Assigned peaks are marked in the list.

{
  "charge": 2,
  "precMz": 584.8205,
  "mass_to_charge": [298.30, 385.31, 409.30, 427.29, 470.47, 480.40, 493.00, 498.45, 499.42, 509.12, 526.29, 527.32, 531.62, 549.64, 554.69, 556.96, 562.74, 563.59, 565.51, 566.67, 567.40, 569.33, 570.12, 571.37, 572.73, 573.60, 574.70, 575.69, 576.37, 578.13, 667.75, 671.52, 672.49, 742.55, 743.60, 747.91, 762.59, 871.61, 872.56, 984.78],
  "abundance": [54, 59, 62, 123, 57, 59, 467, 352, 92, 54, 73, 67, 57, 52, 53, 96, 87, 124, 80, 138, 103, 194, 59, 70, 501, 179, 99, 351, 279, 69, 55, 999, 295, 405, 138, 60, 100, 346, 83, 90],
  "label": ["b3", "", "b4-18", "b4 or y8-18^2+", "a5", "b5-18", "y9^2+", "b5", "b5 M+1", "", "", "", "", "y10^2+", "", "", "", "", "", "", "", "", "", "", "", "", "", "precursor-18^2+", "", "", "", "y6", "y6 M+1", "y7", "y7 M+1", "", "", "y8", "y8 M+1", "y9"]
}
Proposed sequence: ALLEAPVNDAR
Conf.: 99%
Lower-ranked matches: none
Modified residues: none; Monoisotopic mass: 1167.6248 Da; Precursor mass error: +1.4 ppm; Explained intensity: 60%; Backbone bonds with an ion: 5 of 10; Measured neutral mass: 1167.626 Da; Order not fixed by the main ion series: P6-R11

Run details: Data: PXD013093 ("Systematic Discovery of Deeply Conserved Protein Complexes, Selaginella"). In terms of species, the sample is from Selaginella moellendorffii. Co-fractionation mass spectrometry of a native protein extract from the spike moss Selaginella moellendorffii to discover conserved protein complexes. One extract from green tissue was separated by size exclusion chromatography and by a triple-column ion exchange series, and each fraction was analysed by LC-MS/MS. Sample details: run type: fraction series; material: green tissue; extract: native protein extract, size exclusion chromatography; fraction: SEC fraction 03. Digest: trypsin. Tandem mass spectra were obtained on Orbitrap Fusion Lumos. Fragment masses are of low resolution, good to about 0.5 m/z.